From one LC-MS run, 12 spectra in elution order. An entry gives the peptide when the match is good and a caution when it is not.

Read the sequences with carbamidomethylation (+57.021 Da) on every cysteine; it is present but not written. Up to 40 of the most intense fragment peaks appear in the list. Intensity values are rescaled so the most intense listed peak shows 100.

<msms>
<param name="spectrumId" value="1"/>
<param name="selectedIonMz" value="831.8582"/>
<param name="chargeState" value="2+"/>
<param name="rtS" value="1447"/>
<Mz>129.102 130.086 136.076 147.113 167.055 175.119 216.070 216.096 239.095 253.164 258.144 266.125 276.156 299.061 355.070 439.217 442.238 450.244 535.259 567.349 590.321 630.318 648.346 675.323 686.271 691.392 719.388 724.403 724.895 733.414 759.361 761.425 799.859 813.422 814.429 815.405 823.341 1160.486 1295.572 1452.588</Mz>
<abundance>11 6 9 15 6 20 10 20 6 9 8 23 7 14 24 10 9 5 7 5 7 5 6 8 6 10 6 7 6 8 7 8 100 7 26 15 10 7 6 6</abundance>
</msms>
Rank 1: LRGDTSEAM[Oxidation]SCYEK
Assignment confidence: confident, 99%
Other possibilities: none
Error: -0.4 ppm
Cleavages seen: 7 of 13
From protein: Interferon induced protein with tetratricopeptide repeats 1B like 2 (Ifit1bl2, Q3U687)
Ion assignments: {"prec-CH4SO 2+": 799.859, "y1": 147.113, "y1-H2O": 129.102, "prec-NH3 2+": 823.341, "y3": 439.217, "b2-NH3": 253.164, "b4": 442.238, "imm(Y)": 136.076, "y2-H2O": 258.144, "y2": 276.156, "b7": 759.361, "y1-NH3": 130.086, "y5": 686.271, "b6": 630.318}

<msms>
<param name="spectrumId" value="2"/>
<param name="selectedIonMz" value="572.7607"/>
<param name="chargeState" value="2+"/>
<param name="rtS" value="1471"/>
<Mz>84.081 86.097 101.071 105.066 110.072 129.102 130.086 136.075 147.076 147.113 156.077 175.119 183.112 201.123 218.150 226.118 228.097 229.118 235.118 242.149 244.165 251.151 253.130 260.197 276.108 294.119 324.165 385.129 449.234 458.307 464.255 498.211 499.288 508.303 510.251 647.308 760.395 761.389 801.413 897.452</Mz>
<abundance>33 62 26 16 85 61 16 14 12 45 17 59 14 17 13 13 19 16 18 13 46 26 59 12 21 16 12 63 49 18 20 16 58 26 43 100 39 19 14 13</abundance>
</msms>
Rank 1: SCHLHGFMR
Assignment confidence: confident, 99%
Other possibilities: none
Error: +0.2 ppm
Cleavages seen: 5 of 8
From protein: GTPase IMAP family member GIMD1 (Gimd1, E9PW74)
Ion assignments: {"y5": 647.308, "imm(H)": 110.072, "b3": 385.129, "imm(L/I)": 86.097, "y1": 175.119, "y7 2+": 449.234, "y4": 510.251, "y6": 760.395, "int. HL": 251.151, "b4": 498.211, "y7": 897.452}

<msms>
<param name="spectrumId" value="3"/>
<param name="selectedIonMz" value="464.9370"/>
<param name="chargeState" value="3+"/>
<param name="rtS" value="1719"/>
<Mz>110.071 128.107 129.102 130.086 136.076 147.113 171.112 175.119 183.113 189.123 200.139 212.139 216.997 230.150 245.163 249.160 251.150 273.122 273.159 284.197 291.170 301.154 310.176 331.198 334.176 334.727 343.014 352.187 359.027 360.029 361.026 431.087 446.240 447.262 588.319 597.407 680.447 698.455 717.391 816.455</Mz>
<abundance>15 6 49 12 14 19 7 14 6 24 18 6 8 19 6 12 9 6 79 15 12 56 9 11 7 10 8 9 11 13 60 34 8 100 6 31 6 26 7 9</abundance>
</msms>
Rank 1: NIIHVVGGNDVKK
Assignment confidence: fairly confident, 90%
Other possibilities: none
Error: +0.5 ppm
Cleavages seen: 3 of 12
From protein: Protein mono-ADP-ribosyltransferase PARP14 (Parp14, Q2EMV9)
Ion assignments: {"y1-H2O": 129.102, "y1": 147.113, "a2": 200.139, "imm(H)": 110.071, "y1-NH3": 130.086, "y8": 816.455, "y7": 717.391}

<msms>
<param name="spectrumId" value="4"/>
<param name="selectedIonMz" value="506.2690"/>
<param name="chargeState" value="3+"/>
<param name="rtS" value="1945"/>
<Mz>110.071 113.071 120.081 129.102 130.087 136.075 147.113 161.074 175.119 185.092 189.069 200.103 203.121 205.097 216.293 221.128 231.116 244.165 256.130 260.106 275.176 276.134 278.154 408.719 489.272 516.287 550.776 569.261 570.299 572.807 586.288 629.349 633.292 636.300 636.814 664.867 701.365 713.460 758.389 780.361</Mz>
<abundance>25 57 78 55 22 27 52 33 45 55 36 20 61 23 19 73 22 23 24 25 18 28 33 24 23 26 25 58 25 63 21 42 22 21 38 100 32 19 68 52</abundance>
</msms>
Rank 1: GMALAKEIRDQER
Assignment confidence: fairly confident, 90%
Other possibilities: none
Error: +1.6 ppm
Cleavages seen: 5 of 12
From protein: Villin-1 (Vil1, Q62468)
Ion assignments: {"y11 2+": 664.867, "y9 2+": 572.807, "y1": 175.119, "y10 2+": 629.349, "b2": 189.069, "a2": 161.074, "b6-NH3 2+": 278.154, "b7": 701.365, "b3": 260.106, "y6 2+": 408.719}

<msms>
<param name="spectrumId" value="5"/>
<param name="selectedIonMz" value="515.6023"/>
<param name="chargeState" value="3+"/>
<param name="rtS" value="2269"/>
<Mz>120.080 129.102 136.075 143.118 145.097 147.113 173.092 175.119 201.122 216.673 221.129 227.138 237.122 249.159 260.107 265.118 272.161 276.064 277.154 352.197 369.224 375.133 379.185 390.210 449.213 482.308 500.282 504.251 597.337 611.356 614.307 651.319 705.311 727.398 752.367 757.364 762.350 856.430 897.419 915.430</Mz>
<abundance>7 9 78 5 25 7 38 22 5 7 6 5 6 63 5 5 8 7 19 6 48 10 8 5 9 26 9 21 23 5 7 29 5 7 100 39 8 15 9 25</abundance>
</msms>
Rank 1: KGGEIEILNNTDNK
Assignment confidence: fairly confident, 90%
Other possibilities: none
Error: +0.6 ppm
Cleavages seen: 4 of 13
From protein: Ras GTPase-activating-like protein IQGAP2 (Iqgap2, Q3UQ44)
Ion assignments: {"y1-H2O": 129.102, "y1": 147.113, "b6": 614.307, "b7": 727.398, "y6": 705.311}
Looks chimeric with: TAVCDIPPR/2 at m/z 514.76, with b2 173.092, y1 175.119, b3 272.161, y3 369.224, y4 482.308, y5 597.337, y6 757.364, y7 856.430

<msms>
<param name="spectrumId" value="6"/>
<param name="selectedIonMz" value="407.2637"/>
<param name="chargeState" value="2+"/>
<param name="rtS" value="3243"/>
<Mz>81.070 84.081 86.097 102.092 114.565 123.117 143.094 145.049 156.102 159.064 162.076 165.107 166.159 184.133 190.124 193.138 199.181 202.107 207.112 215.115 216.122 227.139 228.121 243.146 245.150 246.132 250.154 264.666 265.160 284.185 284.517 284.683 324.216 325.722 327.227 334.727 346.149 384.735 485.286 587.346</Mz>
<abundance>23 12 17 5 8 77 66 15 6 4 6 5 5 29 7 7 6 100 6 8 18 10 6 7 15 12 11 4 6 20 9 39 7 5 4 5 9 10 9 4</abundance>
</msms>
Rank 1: LLQAQLK
Assignment confidence: tentative, 60%
Other possibilities: none
Ion assignments: {"imm(L/I)": 86.097, "imm(K-NH3)": 84.081, "a2": 199.181, "y5": 587.346}

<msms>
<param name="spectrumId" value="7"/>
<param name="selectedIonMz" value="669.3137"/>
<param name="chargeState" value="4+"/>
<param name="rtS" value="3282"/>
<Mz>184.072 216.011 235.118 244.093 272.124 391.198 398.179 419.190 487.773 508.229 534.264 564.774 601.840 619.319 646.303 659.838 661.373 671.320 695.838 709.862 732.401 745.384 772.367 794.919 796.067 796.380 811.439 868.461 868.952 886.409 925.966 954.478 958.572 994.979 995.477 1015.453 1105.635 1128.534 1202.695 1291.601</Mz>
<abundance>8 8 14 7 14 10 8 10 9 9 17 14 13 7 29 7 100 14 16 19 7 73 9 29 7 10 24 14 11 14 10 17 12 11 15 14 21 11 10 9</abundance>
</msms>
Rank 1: GSGSPYHPVCELVYLENTHSSAGGR
Assignment confidence: fairly confident, 90%
Other possibilities: none
Error: +0.6 ppm
Cleavages seen: 9 of 24
From protein: L-threonine aldolase (Tha1, Q6XPS7)
Ion assignments: {"y12 2+": 646.303, "y6": 534.264, "y13 2+": 695.838, "y18 2+ isotope": 995.477, "y10": 1015.453, "y7": 671.320, "y11 2+": 564.774, "y9": 886.409, "y18 2+": 994.979, "y11": 1128.534, "y12": 1291.601, "y10 2+": 508.229, "y8": 772.367, "int. PYH": 398.179, "b3-H2O": 184.072}

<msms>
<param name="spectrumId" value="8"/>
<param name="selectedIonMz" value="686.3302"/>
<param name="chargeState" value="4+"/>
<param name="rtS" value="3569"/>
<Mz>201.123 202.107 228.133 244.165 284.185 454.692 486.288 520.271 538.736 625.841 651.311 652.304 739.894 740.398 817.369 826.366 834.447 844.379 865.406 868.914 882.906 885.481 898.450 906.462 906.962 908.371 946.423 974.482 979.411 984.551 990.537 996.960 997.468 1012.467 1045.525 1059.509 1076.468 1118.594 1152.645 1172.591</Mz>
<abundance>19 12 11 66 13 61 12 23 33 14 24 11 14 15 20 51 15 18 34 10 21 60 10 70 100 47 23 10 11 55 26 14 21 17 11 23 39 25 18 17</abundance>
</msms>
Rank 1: ATM[Oxidation]TQTEHHHLFSNILDVMSASQK
Assignment confidence: fairly confident, 90%
Other possibilities: none
Error: +0.6 ppm
Cleavages seen: 6 of 23
From protein: Rho guanine nucleotide exchange factor 16 (Arhgef16, Q3U5C8)
Ion assignments: {"b14 2+": 826.366, "y8": 865.406, "y6": 651.311, "y5": 520.271, "b15 2+": 882.906, "b17 2+ isotope": 997.468, "b17 2+": 996.960}

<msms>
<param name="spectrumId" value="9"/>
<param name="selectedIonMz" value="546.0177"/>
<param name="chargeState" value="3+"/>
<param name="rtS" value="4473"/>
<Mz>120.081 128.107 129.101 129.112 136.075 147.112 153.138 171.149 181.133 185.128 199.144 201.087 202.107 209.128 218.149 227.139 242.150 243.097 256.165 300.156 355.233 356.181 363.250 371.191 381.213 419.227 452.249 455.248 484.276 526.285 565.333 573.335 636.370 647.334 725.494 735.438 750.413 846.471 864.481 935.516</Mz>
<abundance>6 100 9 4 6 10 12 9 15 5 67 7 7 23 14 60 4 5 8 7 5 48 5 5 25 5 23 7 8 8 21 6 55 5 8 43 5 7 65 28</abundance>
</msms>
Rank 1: LAKPLSSLTPLILAAK
Assignment confidence: leaning, 65%
Other possibilities: LAKPLSSLTPLIIAAK (doubtful, 20%)
Mass alone cannot separate the I and L versions.
Ion assignments (first sequence): {"y2": 218.149, "y1": 147.112, "y1-H2O": 129.101, "y7": 725.494, "b2": 185.128, "y7 2+": 363.250}

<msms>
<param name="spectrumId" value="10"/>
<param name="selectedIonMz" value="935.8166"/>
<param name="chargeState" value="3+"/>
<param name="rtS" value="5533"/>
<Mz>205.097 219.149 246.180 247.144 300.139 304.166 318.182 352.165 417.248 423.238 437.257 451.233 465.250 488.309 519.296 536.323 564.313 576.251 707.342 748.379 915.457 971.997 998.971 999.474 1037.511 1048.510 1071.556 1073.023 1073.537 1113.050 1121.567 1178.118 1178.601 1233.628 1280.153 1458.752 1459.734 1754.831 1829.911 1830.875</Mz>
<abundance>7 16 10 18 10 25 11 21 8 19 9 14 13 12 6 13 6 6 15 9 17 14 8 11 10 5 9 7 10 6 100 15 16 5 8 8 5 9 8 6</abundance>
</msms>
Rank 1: VFGFLPAMIGGQEGPAPTRFEDLEVK
Assignment confidence: fairly confident, 90%
Other possibilities: none
Error: +2.6 ppm
Cleavages seen: 12 of 25
From protein: Unconventional myosin-VIIb (Myo7b, Q99MZ6)
Ion assignments: {"y21 2+": 1121.567, "b3": 304.166, "int. FGF": 352.165, "a4": 423.238, "b2": 247.144, "y17 2+": 915.457, "a2": 219.149, "y22 2+": 1178.118, "y18 2+": 971.997, "b4": 451.233, "int. FGFL": 465.250, "a5": 536.323, "y4": 488.309, "int. GFL": 318.182, "y2": 246.180, "int. PAM": 300.139, "y19 2+": 1037.511, "y24 2+": 1280.153, "y17": 1829.911, "y13": 1458.752, "y20 2+": 1073.023, "int. FG": 205.097, "b5": 564.313, "y21-NH3 2+": 1113.050, "y10": 1233.628}

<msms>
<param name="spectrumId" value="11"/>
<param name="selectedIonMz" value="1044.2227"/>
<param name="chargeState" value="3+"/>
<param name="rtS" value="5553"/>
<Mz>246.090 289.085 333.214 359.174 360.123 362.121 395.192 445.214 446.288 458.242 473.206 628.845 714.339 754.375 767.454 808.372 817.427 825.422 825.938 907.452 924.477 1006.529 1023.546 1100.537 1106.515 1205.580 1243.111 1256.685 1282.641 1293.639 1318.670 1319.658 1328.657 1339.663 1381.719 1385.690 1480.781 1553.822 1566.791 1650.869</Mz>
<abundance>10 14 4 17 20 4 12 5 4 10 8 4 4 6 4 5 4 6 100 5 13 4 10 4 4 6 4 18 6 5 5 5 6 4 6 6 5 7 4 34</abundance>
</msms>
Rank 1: MNIVPIVNTNDAVVPPAEPNSDLQGVISVK
Assignment confidence: fairly confident, 90%
Other possibilities: none
Error: +2.6 ppm
Cleavages seen: 10 of 29
From protein: Isoform Short of Delta-1-pyrroline-5-carboxylate synthase (Aldh18a1, Q9Z110-2)
Ion assignments: {"y16 2+": 825.938, "y16": 1650.869, "y12": 1256.685, "b3": 359.174, "int. PPAE": 395.192, "b4": 458.242, "b2": 246.090, "y15": 1553.822, "b12": 1282.641, "b13": 1381.719, "b14": 1480.781, "y3": 333.214, "b7": 767.454, "y16-NH3 2+": 817.427, "y12 2+": 628.845}

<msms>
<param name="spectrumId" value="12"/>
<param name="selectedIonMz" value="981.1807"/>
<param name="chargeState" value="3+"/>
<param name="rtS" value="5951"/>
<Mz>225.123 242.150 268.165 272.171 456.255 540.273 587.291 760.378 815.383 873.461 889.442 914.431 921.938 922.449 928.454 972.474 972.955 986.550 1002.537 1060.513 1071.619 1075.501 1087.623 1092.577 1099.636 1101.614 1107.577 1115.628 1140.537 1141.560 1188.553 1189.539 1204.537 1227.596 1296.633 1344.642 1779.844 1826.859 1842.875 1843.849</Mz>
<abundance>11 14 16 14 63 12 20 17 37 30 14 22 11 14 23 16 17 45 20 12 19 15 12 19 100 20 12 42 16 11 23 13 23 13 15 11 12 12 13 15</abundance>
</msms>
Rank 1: RVPFMELIIPGITNGVEM[Oxidation]LNNMPSPR
Assignment confidence: fairly confident, 90%
Other possibilities: none
Error: +6.1 ppm
Cleavages seen: 11 of 25
From protein: Sulfotransferase 1 family member D1 (Sult1d1, Q3UZZ6)
Ion assignments: {"b9": 1099.636, "y4": 456.255, "b8": 986.550, "y7": 815.383, "b7": 873.461, "y8": 928.454, "y10": 1204.537, "y5": 587.291, "b6": 760.378, "y10-CH4SO": 1140.537, "int. IPG": 268.165, "y9": 1075.501, "y12-CH4SO": 1296.633, "y2": 272.171, "y17": 1842.875, "int. PGITNG": 540.273, "y17 2+": 921.938}

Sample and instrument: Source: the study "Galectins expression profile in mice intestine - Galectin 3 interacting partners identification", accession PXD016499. The origin of the sample is Mus musculus. The study asks whether glycolipid- and galectin-driven (GL-Lect) endocytosis operates in mouse intestinal enterocytes. Galectins in jejunum enterocyte lysates were enriched with lactose beads and identified by MS. His-tagged galectin-3 bound to jejunum (versus PBS alone) was pulled down with Ni-NTA to identify its binding partners. Experimental condition: strain: C57BL/6; material: jejunum enterocytes. The peptides come from proteins digested with trypsin. The technique used to fragment the peptides was HCD.